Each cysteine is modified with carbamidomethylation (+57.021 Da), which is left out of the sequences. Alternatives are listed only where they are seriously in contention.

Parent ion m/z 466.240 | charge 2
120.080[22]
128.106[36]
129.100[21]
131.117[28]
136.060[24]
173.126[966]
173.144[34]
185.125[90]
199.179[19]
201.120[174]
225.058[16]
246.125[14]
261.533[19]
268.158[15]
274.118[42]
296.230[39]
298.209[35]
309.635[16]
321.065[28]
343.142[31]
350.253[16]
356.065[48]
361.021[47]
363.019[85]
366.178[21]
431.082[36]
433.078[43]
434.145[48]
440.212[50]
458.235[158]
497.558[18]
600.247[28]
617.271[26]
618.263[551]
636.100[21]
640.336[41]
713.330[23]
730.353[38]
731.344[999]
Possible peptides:
1. SILCCLR(+10) (confidence 99%)
PTMs: a heavy SILAC label on R7; Chemical formula: C31[13C]6H68N8[15N]4O11S2; Matched intensity: 80%; Bond coverage: 5 of 6; Source protein: Prostaglandin E synthase 3 (PTGES3, Q15185); Precursor neutral mass: 930.465 Da
Marked peaks:
m/z 731.34: y5
m/z 173.13: a2
m/z 618.26: y4
m/z 201.12: b2
m/z 458.24: y3
m/z 185.13: y1
m/z 434.15: LCC internal
m/z 274.12: LC internal
m/z 298.21: y2
m/z 600.25: y4-H2O
m/z 321.07: CC internal
m/z 366.18: y5++
m/z 309.64: y4++
m/z 246.13: LC-CO internal

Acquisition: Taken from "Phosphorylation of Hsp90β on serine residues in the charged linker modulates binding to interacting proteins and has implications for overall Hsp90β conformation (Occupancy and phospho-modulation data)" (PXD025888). In terms of species, the sample is from Homo sapiens. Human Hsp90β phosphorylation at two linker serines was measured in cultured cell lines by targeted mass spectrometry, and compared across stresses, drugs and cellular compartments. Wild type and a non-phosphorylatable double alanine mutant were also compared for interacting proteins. The mass spectrometer was Orbitrap Fusion.